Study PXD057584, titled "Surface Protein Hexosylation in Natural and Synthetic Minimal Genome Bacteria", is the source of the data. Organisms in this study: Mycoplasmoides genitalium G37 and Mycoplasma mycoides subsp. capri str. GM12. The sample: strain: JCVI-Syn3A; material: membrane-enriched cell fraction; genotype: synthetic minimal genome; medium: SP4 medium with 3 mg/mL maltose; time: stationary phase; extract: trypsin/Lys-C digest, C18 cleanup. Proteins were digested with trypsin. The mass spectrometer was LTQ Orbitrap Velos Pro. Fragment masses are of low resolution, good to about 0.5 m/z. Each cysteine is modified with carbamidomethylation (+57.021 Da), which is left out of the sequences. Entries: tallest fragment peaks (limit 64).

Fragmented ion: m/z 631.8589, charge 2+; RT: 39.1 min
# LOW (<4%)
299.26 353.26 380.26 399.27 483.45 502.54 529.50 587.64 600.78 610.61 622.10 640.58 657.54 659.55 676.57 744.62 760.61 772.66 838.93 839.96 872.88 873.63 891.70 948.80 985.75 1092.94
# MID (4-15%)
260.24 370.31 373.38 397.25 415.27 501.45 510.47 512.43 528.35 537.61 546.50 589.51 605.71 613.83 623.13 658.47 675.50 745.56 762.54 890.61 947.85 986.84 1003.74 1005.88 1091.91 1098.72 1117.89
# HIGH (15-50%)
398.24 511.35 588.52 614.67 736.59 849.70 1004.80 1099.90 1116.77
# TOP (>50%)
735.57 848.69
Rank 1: GNSGVIFSQIIK 99%
Modified residues: none | Chemical formula: C57H95N15O17 | Theoretical neutral mass: 1261.7030 Da | Share of listed intensity explained: 83%
Explained peaks:
260.24: y_2+
299.26: b_4-NH3+
373.38: y_3+
397.25: b_5-H2O+
398.24: b_5-NH3+
399.27: b_5-NH3+ isotope
415.27: b_5+
483.45: y_4-H2O+
501.45: y_4+
502.54: y_4+ isotope
510.47: b_6-H2O+
511.35: b_6-NH3+
512.43: b_6-NH3+ isotope
528.35: b_6+
529.50: b_6+ isotope
537.61: y_10-H2O++
546.50: y_10++
588.52: y_5+
589.51: y_5+ isotope
623.13: parent-H2O++
657.54: b_7-H2O+
658.47: b_7-NH3+
659.55: b_7-NH3+ isotope
675.50: b_7+
735.57: y_6+
736.59: y_6+ isotope
745.56: b_8-NH3+
762.54: b_8+
848.69: y_7+
849.70: y_7+ isotope
873.63: b_9-NH3+
890.61: b_9+
891.70: b_9+ isotope
947.85: y_8+
948.80: y_8+ isotope
986.84: y_9-H2O+
1003.74: b_10+
1004.80: y_9+
1005.88: y_9+ isotope
1091.91: y_10+
1092.94: y_10+ isotope
1098.72: b_11-H2O+
1116.77: b_11+
1117.89: b_11+ isotope